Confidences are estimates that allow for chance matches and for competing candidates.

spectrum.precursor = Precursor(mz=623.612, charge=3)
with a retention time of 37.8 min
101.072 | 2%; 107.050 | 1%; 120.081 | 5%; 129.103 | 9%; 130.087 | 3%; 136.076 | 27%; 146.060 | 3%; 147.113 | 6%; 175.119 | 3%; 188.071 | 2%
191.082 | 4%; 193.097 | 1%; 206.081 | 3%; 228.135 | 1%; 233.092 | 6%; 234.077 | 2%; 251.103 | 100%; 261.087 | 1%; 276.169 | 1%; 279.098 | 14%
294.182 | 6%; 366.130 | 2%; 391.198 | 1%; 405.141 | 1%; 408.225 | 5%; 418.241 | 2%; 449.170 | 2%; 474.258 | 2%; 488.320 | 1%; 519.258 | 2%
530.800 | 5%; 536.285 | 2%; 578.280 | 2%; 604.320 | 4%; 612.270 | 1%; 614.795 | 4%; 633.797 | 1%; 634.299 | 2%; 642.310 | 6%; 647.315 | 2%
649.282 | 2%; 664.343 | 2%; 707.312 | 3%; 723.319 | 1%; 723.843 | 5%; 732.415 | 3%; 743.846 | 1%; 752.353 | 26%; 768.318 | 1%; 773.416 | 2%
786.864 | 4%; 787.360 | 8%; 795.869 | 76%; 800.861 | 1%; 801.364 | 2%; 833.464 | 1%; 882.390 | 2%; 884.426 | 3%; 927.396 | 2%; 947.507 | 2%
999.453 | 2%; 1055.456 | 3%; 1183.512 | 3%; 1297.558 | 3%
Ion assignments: 147.11: y1, 294.18: y2, 408.23: y3, 536.29: y4, 664.34: y5, 884.43: y7, 999.45: y8, 578.28: y9^2, 642.31: y10^2, 723.84: y11^2, 752.35: y12^2, 795.87: y13^2, 279.10: b2, 366.13: b3, 129.10: y1-H2O, 130.09: y1-NH3, 276.17: y2-H2O, 391.20: y3-NH3, 519.26: y4-NH3, 647.32: y5-NH3, 633.80: y10-NH3^2, 743.85: y12-NH3^2, 786.86: y13-H2O^2, 787.36: y13-NH3^2, 261.09: b2-H2O, 405.14: b4-H2O, 251.10: a2, 101.07: Q immonium, 120.08: F immonium, 136.08: Y immonium, 634.30: y10-NH3^2 isotope
Candidates, best first:
1. DYSGYQRDGYQQNFK	0.99
Monoisotopic mass: 1867.8125 Da
Share of listed intensity explained: 80%
Protein: Caprin-1 (CAPRIN1, Q14444)
Protein positions: 661-675
Measured neutral mass: 1867.814 Da

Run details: The sample is from Homo sapiens. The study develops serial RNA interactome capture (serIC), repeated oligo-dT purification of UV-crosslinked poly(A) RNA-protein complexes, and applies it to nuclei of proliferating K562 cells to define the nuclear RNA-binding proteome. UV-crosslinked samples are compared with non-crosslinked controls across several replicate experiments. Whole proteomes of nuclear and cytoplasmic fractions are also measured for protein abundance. Protease for the digest: trypsin. Fragmentation: HCD.